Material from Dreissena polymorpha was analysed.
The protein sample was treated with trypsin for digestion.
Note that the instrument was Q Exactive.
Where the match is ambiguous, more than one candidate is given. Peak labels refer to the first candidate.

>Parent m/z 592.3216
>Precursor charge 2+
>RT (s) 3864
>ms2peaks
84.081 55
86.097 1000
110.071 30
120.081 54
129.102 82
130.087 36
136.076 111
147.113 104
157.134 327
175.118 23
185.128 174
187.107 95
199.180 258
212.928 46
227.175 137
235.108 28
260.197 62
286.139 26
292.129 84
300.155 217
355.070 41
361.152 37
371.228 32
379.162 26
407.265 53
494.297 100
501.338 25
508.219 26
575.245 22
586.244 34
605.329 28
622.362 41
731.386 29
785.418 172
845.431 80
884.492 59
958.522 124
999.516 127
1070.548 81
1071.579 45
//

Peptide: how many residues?
Peptide length = 10 residues.

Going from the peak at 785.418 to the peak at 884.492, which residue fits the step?
Observed difference: 99.074. Matching residue: valine (V). Residue mass: 99.068.

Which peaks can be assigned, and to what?
ion	m/z
y1 +K	147.113
y2 +I	260.197
y3 +F	407.265
y4 +S	494.297
y5 +Q	622.362
y6 +Y	785.418
y7 +V	884.492
y8 +D	999.516
y9 +A	1070.548
b2 +LA	185.128
b3 +D	300.155
y1-H2O	129.102
y1-NH3	130.087
y5-NH3	605.329
a2	157.134
internal SF	235.108
internal ADV	286.139
internal YQ	292.129
internal YQS-H2O	361.152
internal YQS	379.162
immonium K-NH3	84.081
immonium L/I	86.097
immonium F	120.081
immonium Y	136.076

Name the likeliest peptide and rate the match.
LADVYQSFIK
Probability: 99%

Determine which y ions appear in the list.
y1, y2, y3, y4, y5, y6, y7, y8 and y9.